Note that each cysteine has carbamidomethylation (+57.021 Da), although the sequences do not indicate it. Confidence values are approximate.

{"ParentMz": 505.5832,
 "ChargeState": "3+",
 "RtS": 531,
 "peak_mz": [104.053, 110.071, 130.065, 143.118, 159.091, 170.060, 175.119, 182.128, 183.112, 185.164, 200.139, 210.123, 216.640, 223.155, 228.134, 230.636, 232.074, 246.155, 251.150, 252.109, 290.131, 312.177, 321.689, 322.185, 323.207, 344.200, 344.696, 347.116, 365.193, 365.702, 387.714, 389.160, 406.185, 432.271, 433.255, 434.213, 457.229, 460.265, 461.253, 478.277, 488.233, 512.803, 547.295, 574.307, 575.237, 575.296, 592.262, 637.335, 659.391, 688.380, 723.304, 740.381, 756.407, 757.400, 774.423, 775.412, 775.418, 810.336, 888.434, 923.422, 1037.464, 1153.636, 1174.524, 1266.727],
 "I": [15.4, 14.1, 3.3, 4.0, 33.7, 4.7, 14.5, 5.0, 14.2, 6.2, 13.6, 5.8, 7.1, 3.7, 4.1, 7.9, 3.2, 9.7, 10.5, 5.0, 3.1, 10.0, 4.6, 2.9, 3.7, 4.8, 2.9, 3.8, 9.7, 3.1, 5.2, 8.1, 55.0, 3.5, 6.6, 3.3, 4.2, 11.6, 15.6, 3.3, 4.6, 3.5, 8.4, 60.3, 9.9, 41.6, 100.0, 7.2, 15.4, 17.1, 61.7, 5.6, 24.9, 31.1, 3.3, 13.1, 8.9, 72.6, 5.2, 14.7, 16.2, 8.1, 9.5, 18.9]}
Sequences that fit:
1. QVLHNLSMWCAR (0.99)
Modified residues: only the fixed ones
Formula: C65H103N21O17S2
Matched intensity: 75%
Measured neutral mass: 1513.728 Da
Order not shown by the fragments: Q1-V2
Annotation:
| m/z | ion |
|---|---|
| 104.053 | M immonium |
| 110.071 | H immonium |
| 159.091 | W immonium |
| 175.119 | y1 |
| 200.139 | a2 |
| 210.123 | b2-H2O |
| 223.155 | internal-LH-CO |
| 228.134 | b2 |
| 230.636 | b4-H2O++ |
| 232.074 | internal-CA |
| 246.155 | y2 |
| 251.150 | internal-LH |
| 252.109 | internal-HN |
| 323.207 | b3-H2O |
| 344.200 | b6-H2O++ |
| 344.696 | b6-NH3++ |
| 347.116 | internal-WC |
| 365.193 | internal-LHN |
| 387.714 | b7-H2O++ |
| 389.160 | y3-NH3 |
| 406.185 | y3 |
| 460.265 | b4-H2O |
| 461.253 | b4-NH3 |
| 478.277 | b4 |
| 574.307 | b5-H2O |
| 575.237 | y4-NH3 |
| 575.296 | b5-NH3 |
| 592.262 | y4 |
| 688.380 | b6-NH3 |
| 723.304 | y5 |
| 774.423 | b7-H2O |
| 775.412 | b7-NH3 |
| 810.336 | y6 |
| 923.422 | y7 |
| 1037.464 | y8 |
| 1174.524 | y9 |

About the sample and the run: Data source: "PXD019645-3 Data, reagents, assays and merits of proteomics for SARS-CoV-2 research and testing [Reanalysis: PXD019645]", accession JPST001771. Sample details: material: cells. Digested with trypsin. Analysis was carried out on Orbitrap Fusion Lumos.